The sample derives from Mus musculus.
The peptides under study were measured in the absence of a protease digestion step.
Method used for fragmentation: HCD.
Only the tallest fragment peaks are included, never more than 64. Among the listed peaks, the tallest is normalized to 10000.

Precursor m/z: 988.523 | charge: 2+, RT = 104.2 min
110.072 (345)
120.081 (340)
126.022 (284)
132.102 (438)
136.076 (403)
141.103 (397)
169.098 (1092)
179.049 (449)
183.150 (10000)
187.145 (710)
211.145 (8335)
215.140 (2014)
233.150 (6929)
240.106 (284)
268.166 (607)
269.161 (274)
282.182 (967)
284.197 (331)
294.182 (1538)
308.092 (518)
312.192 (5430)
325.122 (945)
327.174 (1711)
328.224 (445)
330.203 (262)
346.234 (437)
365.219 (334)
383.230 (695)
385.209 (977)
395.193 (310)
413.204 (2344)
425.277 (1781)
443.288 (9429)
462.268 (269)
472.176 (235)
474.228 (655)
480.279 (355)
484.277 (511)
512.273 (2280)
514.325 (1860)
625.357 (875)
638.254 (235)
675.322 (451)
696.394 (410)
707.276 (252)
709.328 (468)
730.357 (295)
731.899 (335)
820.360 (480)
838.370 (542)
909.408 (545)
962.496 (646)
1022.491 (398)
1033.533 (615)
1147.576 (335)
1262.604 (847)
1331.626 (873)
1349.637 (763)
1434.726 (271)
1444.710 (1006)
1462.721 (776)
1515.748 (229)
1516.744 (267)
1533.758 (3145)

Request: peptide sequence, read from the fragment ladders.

Since the precursor at m/z 988.523 has charge 2+, its neutral mass is 1975.031 Da.

y series, read from the C-terminus, starting from water plus a proton (19.018):
y1 132.102: +113.084 = L/I
y2 233.150: +101.048 = T
y3 346.234: +113.084 = L/I
y4 443.288: +97.054 = P
y5 514.325: +71.037 = A
Gap between the last y ion and the whole peptide (MH+): 1461.71 = a gap (residues unknown)

Stepping through the b ions from the N-terminus, beginning from a proton (1.007):
b? 413.204: +412.197 = a gap (residues unknown)
b? 512.273: +99.069 = V
b? 625.357: +113.084 = L/I
b? 696.394: +71.037 = A
b? 962.496: +266.102 = a gap consistent with E + H
b? 1033.533: +71.037 = A
b? 1147.576: +114.043 = N
b? 1262.604: +115.028 = D
b? 1349.637: +87.033 = S
b? 1462.721: +113.084 = L/I
b? 1533.758: +71.037 = A

So far the sequence reads [gap 412.197]VLA[gap 266.102]ANDSLAPLTL, with masses in place of the unread parts. Read L as L or I.

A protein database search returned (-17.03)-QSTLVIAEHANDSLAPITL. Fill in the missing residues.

- (-17.03)-QSTL: calculated 412.196, observed 412.197
- EH: calculated 266.102, observed 266.102
Total: 1975.026 Da calculated, 1975.031 Da from the precursor.

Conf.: 99%
Ions assigned:
132.102,y1
233.150,y2
346.234,y3
443.288,y4
514.325,y5
413.204,b4
512.273,b5
625.357,b6
696.394,b7
962.496,b9
1033.533,b10
1147.576,b11
1262.604,b12
1349.637,b13
675.322,b13(2+)
1462.721,b14
1533.758,b15
215.140,y2-H2O
328.224,y3-H2O
425.277,y4-H2O
395.193,b4-H2O
1331.626,b13-H2O
1444.710,b14-H2O
1515.748,b15-H2O
1516.744,b15-NH3
385.209,a4
484.277,a5
1434.726,a14
141.103,internal AP-CO
169.098,internal AP
183.150,internal PI-CO
211.145,internal PI
282.182,internal LAP
284.197,internal VIA
294.182,internal PIT-H2O
312.192,internal PIT
383.230,internal APIT
110.072,Imm-H